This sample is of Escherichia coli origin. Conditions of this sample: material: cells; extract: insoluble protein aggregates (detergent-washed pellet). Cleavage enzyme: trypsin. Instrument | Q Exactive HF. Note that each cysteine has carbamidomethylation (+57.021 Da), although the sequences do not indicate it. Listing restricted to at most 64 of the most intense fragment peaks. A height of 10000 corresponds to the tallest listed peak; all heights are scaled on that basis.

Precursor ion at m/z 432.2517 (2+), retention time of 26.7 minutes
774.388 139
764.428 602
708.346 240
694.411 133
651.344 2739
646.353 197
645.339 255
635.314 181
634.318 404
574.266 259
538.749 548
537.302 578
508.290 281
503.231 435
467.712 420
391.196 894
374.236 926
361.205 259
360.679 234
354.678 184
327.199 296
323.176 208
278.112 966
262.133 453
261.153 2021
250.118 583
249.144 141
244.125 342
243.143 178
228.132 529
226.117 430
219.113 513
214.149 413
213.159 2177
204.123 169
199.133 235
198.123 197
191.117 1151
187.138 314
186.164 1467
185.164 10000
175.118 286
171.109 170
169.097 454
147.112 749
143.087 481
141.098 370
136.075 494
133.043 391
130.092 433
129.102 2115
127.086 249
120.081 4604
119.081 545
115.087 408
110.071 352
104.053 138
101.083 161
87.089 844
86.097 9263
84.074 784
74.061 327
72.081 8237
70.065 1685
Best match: VINYLNK (confidence 99%)
Mods: none | Calculated mass: 862.4913 Da | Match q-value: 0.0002 | Protein's organism: Escherichia coli | Residues whose order the peaks leave open: none
What each peak is: {"147.112": "y(1)", "261.153": "y(2)", "374.236": "y(3)", "537.302": "y(4)", "651.344": "y(5)", "764.428": "y(6)", "213.159": "b(2)", "327.199": "b(3)", "129.102": "y(1)-18", "243.143": "y(2)-18", "244.125": "y(2)-17", "634.318": "y(5)-17", "185.164": "a(2)", "228.132": "IN internal", "250.118": "NY-28 internal", "278.112": "NY internal", "391.196": "INY internal", "72.081": "imm. V", "86.097": "imm. L/I", "136.075": "imm. Y"}